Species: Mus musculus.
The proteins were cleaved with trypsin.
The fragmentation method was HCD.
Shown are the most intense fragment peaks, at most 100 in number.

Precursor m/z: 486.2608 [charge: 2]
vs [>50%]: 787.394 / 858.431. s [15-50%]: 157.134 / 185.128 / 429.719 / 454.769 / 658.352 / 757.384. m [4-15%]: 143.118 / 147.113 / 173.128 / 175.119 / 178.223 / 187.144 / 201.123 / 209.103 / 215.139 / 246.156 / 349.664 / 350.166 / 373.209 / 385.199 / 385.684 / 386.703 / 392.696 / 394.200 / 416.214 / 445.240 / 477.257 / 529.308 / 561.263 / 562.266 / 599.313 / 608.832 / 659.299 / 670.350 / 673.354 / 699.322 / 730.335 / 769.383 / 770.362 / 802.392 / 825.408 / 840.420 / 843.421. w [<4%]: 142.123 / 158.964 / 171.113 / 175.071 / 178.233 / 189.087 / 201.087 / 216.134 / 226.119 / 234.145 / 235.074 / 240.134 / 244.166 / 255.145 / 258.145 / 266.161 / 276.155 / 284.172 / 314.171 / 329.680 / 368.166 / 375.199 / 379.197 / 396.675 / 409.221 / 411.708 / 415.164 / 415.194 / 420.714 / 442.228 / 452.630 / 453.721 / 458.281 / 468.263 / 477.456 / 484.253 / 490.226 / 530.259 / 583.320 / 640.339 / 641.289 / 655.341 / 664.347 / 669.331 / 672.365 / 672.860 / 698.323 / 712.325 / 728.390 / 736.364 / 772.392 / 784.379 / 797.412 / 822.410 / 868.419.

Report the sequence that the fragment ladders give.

Converting the precursor at m/z 486.2608 (2+) to neutral mass gives 970.507 Da.

y ions, from the C-terminus, starting at water plus a proton (19.018):
y1 147.113: +128.095 = K
y2 276.155: +129.042 = E
y3 373.209: +97.054 = P
y4 529.308: +156.099 = R
y5 658.352: +129.044 = E
y6 787.394: +129.042 = E
y7 858.431: +71.037 = A
Last y -> MH+ (whole peptide): 113.08 = L/I

b series | from N-terminus | start H+ (1.007):
b2 185.128: +184.121 = possibly A + L/I
b3 314.171: +129.043 = E
b5 599.313: +285.142 = possibly E + R, or V + W
b7 825.408: +226.095 = possibly E + P
From the final b ion to the whole peptide (MH+ minus water): 128.10 = K

Matched to LAEERPEK, 970.508 Da calc. Caveat: nothing in these steps tells L from I.

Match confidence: 99%
Matched peaks: y1 147.113; a2 157.134; b2 185.128; internal AE 201.087; y2-H2O 258.145; y2 276.155; b3 314.171; y5 2+ 329.680; y3 373.209; y6-H2O 2+ 385.199; y6-NH3 2+ 385.684; y6 2+ 394.200; internal EER 415.194; y7-H2O 2+ 420.714; y7 2+ 429.719; prec-H2O 2+ 477.257; y4 529.308; b5 599.313; y5-H2O 640.339; y5 658.352; y6-H2O 769.383; y6-NH3 770.362; y6 787.394; a7 797.412; b7 825.408; y7-H2O 840.420; y7 858.431
Probable co-eluting peptide: SLAHADEAR (2+, m/z 485.24): y1 175.119; b2 201.123; y2 246.156; y3 375.199; b4 409.221; y4 490.226; y5 561.263; y6 698.323